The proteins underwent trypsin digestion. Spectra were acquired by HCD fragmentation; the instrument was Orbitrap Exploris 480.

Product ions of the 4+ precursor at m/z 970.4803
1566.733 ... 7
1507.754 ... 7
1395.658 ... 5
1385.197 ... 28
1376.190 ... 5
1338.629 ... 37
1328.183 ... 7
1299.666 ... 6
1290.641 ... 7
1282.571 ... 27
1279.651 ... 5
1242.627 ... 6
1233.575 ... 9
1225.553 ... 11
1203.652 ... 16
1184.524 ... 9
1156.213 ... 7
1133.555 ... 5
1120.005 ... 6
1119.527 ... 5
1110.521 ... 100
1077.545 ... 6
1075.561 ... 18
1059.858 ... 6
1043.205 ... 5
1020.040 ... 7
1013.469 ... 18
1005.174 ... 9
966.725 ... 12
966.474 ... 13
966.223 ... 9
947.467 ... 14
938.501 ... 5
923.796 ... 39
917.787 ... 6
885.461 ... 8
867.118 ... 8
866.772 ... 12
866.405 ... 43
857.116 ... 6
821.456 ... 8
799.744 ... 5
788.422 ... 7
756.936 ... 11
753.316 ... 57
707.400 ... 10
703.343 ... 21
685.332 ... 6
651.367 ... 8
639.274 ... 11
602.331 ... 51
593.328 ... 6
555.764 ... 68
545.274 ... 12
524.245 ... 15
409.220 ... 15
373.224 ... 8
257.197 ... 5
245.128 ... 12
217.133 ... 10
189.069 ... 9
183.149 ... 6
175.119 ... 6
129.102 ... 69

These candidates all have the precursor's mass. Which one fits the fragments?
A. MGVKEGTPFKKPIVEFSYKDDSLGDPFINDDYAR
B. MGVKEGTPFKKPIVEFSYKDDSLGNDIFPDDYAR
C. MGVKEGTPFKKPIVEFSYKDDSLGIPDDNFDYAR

MGVKEGTPFKKPIVEFSYKDDSLGDPFINDDYAR (A). Ion types: b and y; matched: 31 for A, 24 for B and 23 for C.

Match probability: 0.99
Ions assigned: 175.119: y1 | 409.220: y3 | 524.245: y4 | 639.274: y5 | 753.316: y6 | 866.405: y7 | 1013.469: y8 | 1110.521: y9 | 555.764: y9²⁺ | 1225.553: y10 | 1282.571: y11 | 1395.658: y12 | 1338.629: y23²⁺ | 189.069: b2 | 545.274: b5 | 703.343: b7 | 947.467: b9 | 1075.561: b10 | 1203.652: b11 | 602.331: b11²⁺ | 707.400: b13²⁺ | 756.936: b14²⁺ | 821.456: b15²⁺ | 938.501: b17²⁺ | 1020.040: b18²⁺ | 799.744: b21³⁺ | 1242.627: b22²⁺ | 885.461: b24³⁺ | 1385.197: b25²⁺ | 923.796: b25³⁺ | 1005.174: b27³⁺ | 685.332: b7-H2O | 593.328: b11-H2O²⁺ | 1376.190: b25-H2O²⁺ | 966.223: precursor-NH3⁴⁺ | 217.133: PF-CO internal | 245.128: PF internal | 257.197: KK internal | 373.224: PFK internal | 966.474: precursor-NH3⁴⁺ iso1 | 966.725: precursor-NH3⁴⁺ iso2